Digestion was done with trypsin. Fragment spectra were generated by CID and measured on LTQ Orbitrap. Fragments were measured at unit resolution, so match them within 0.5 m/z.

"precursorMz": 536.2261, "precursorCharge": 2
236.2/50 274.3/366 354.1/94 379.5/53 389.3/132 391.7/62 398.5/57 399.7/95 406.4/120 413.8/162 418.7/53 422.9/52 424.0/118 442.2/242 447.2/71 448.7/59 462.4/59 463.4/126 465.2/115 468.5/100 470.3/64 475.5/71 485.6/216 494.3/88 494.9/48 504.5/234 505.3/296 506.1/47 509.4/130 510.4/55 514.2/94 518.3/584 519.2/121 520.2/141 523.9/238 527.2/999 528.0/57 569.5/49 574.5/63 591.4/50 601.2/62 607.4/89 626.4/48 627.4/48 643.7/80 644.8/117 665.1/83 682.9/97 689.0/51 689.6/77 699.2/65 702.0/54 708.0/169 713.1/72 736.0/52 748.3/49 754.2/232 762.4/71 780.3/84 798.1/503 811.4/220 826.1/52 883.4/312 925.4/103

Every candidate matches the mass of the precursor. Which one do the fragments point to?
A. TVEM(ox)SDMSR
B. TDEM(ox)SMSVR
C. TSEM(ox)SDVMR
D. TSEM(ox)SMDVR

TSEM(ox)SMDVR (D).

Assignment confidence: 0.99
Labelled peaks: 274.3 (y2); 389.3 (y3); 442.2 (y7++); 447.2 (b4-H2O); 465.2 (b4); 485.6 (y8++); 520.2 (y4); 527.2 (prec-H2O++); 607.4 (y5); 754.2 (y6); 780.3 (b7-H2O); 798.1 (b7); 883.4 (y7)